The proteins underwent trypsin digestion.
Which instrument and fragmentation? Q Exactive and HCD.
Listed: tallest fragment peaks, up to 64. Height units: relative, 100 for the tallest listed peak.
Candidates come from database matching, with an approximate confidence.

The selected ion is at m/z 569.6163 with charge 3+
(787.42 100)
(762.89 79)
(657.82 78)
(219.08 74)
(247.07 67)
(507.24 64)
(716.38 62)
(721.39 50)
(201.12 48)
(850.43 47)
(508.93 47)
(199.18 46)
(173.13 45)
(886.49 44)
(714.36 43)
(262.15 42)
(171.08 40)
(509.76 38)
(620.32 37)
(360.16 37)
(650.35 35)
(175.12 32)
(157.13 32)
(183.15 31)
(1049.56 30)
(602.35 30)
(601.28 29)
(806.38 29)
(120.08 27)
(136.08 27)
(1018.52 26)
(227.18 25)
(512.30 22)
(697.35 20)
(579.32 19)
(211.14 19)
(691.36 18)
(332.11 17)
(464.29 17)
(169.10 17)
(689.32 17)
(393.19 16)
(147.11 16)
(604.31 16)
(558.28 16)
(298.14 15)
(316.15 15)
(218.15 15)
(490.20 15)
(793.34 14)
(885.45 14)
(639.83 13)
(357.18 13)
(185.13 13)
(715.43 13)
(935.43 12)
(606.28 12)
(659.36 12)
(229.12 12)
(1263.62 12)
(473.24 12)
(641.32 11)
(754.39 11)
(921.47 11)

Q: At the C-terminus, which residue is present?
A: Lysine, K.

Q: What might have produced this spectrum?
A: DMLLTDPAEAADFVAK (99%)

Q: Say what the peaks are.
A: 120.08 = Imm-F, 147.11 = y1, 201.12 = y2-NH3, 218.15 = y2, 219.08 = a2, 247.07 = b2, 298.14 = internal PAE, 360.16 = b3, 464.29 = y4, 473.24 = b4, 509.76 = y10^2+, 579.32 = y5, 650.35 = y6, 689.32 = b6, 721.39 = y7, 850.43 = y8, 921.47 = y9, 1018.52 = y10

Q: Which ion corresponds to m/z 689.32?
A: Ion b6 is the peak at m/z 689.32: the first 6 residues (DMLLTD), charge 1+.

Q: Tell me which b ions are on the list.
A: b2, b3, b4 and b6.

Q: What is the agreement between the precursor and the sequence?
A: The mass error is +2.2 ppm, as the calculated m/z is 569.6150.

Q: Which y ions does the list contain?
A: y1, y2, y4, y5, y6, y7, y8, y9 and y10.